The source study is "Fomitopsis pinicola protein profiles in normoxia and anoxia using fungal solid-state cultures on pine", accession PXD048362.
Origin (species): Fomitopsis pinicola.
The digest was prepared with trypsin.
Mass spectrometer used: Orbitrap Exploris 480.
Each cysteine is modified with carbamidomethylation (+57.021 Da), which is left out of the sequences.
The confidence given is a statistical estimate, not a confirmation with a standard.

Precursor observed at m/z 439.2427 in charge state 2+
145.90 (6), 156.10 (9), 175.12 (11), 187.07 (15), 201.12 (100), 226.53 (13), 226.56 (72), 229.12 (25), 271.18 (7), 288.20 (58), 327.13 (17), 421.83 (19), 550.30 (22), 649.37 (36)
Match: DIVFDLR
How sure: 0.98
Monoisotopic mass: 876.4705 Da | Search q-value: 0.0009 | Residues the ladder does not order: D1-I2, F4-D5
Ion assignments: 175.12 [y1], 201.12 [a2], 229.12 [b2], 271.18 [y2-NH3], 288.20 [y2], 550.30 [y4], 649.37 [y5]